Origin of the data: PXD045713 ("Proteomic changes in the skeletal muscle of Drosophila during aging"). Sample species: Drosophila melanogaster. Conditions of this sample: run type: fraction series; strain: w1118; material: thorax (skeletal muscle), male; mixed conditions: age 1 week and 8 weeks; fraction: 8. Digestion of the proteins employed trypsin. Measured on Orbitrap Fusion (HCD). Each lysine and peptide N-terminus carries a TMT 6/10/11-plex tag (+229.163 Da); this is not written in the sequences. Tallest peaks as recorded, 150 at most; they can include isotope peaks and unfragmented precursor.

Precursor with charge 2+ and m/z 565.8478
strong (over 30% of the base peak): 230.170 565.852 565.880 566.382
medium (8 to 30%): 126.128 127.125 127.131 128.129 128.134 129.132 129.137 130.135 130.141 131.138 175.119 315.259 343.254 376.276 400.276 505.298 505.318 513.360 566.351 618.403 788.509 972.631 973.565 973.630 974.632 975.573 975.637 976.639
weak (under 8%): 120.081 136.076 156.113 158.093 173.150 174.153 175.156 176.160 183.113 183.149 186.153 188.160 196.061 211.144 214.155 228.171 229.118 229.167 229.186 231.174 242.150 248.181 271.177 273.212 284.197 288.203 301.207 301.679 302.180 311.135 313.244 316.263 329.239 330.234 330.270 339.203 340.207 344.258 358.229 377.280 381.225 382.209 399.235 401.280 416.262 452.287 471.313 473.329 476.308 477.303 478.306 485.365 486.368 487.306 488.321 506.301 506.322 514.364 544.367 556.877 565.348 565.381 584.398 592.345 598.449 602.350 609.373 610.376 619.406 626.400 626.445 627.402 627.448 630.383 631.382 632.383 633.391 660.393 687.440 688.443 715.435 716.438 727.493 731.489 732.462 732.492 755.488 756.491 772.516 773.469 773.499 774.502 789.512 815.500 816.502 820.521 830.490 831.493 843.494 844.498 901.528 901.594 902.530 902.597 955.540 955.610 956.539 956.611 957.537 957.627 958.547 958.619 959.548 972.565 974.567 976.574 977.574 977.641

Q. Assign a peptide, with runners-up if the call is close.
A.
1) AGFPLQLR (very strong, 99%)

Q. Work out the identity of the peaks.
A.
175.119 y1
288.203 y2
416.262 y3
626.400 y5
773.469 y6
830.490 y7
301.207 b1
358.229 b2
505.298 b3
602.350 b4
715.435 b5
843.494 b6
158.093 y1-NH3
271.177 y2-NH3
399.235 y3-NH3
609.373 y5-NH3
273.212 a1
330.234 a2
477.303 a3
687.440 a5
815.500 a6
565.852 parent++
120.081 Imm-F
230.170 tag ion
126.128 reporter ion
127.125 reporter ion
127.131 reporter ion
128.129 reporter ion
128.134 reporter ion
129.132 reporter ion
129.137 reporter ion
130.135 reporter ion
130.141 reporter ion
131.138 reporter ion
231.174 tag ion M+1
478.306 a3 M+1
506.301 b3 M+1
566.351 parent++ M+1
610.376 y5-NH3 M+1
627.402 y5 M+1
688.443 a5 M+1
716.438 b5 M+1
816.502 a6 M+1
831.493 y7 M+1
844.498 b6 M+1

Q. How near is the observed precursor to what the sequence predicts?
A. theoretical_mz=565.8478; error=0.0 ppm.

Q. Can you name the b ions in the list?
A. b1, b2, b3, b4, b5 and b6.